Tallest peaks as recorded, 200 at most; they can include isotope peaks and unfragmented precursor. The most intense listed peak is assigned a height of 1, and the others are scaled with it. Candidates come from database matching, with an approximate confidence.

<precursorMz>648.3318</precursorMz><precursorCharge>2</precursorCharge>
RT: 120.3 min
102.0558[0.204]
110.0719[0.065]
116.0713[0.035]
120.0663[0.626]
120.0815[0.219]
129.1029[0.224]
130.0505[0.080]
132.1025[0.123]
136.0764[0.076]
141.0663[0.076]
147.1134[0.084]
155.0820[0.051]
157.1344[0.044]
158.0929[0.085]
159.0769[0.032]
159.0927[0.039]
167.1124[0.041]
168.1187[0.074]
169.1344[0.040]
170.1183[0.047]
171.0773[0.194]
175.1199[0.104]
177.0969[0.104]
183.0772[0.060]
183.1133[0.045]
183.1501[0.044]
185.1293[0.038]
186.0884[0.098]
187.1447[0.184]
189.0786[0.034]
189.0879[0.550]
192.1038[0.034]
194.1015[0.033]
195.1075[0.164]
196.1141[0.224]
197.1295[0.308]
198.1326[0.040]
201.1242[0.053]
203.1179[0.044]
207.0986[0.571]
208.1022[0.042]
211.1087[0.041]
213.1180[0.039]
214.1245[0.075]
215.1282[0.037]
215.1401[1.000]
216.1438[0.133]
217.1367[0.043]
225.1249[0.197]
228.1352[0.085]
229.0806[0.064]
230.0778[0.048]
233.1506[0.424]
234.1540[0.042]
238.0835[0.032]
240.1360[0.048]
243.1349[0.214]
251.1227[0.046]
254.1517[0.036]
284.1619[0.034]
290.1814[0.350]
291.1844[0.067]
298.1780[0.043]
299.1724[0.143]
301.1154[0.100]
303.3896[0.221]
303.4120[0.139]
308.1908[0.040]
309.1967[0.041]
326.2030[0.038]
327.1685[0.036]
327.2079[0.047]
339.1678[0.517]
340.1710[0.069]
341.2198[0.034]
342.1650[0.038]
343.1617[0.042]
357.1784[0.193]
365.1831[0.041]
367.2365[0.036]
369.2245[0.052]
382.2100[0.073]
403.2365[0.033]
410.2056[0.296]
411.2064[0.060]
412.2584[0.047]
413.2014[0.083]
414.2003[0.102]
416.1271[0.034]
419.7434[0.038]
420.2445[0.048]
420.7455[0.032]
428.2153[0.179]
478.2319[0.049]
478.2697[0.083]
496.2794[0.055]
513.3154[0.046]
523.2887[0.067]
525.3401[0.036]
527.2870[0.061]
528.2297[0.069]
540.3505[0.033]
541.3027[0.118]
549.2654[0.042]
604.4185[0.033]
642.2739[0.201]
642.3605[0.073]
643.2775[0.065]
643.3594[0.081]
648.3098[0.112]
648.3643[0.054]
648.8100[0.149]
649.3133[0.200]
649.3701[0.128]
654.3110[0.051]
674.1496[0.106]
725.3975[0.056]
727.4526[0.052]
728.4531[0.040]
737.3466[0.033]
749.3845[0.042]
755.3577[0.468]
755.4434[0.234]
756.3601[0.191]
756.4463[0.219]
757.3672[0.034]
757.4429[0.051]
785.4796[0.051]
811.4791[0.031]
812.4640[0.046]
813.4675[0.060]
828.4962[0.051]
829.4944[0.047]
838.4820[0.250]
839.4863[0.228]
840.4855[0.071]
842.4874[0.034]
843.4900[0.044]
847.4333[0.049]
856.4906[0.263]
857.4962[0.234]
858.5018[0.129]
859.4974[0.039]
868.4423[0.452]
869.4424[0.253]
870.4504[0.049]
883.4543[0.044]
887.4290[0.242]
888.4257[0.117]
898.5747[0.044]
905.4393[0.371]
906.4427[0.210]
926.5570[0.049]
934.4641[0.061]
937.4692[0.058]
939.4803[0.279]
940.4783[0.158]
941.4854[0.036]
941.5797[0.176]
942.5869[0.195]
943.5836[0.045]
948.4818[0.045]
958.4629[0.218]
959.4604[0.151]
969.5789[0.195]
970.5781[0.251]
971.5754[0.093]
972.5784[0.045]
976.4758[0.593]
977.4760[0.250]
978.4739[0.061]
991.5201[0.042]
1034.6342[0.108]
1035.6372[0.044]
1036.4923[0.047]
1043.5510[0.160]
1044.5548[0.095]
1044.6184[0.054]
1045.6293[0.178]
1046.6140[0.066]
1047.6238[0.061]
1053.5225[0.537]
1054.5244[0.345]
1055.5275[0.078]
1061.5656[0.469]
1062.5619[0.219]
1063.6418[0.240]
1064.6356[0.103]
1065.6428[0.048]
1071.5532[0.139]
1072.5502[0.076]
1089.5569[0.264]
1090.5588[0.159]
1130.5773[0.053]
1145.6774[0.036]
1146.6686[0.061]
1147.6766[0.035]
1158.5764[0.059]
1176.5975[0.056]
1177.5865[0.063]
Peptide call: ELNALLNDAIST, carrying a sodium ion in place of a proton (+21.982 Da) at an undetermined site (confidence 90%)
Observed mass: 1294.649 Da
Labelled peaks: 120.07 y1 +T; 207.10 y2 +S; 528.23 y5 +D[+21.9819]AI; 642.27 y6 +N; 755.36 y7 +L; 868.44 y8 +L; 939.48 y9 +A; 1053.52 y10 +N; 243.13 b2 +EL; 357.18 b3 +N; 428.22 b4 +A; 541.30 b5 +L; 905.44 b8 +LND[+21.9819]; 976.48 b9 +A; 1089.56 b10 +I; 1176.60 b11 +S; 189.09 y2-H2O; 737.35 y7-H2O; 1036.49 y10-NH3; 225.12 b2-H2O; 339.17 b3-H2O; 410.21 b4-H2O; 523.29 b5-H2O; 887.43 b8-H2O; 958.46 b9-H2O; 1071.55 b10-H2O; 1158.58 b11-H2O; 102.06 a1; 215.14 a2; 948.48 a9; 1061.57 a10; 157.13 int AL-CO; 158.09 int NA-CO; 183.11 int IS-H2O; 185.13 int AL; 186.09 int NA; 201.12 int IS; 228.14 int LN; 299.17 int LNA; 341.22 int LLN; 412.26 int LNAL; 478.23 int LLND[+21.9819]; 208.10 y2 iso1; 216.14 a2 iso1; 340.17 b3-H2O iso1; 411.21 b4-H2O iso1; 643.28 y6 iso1; 756.36 y7 iso1; 757.37 y7 iso2; 869.44 y8 iso1; 870.45 y8 iso2; 888.43 b8-H2O iso1; 906.44 b8 iso1; 940.48 y9 iso1; 941.49 y9 iso2; 959.46 b9-H2O iso1; 977.48 b9 iso1; 978.47 b9 iso2; 1054.52 y10 iso1; 1055.53 y10 iso2; 1062.56 a10 iso1; 1072.55 b10-H2O iso1; 1090.56 b10 iso1

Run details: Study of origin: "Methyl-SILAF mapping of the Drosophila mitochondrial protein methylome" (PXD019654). The material is from Drosophila melanogaster. Digest: trypsin. Note that fragmentation was by HCD.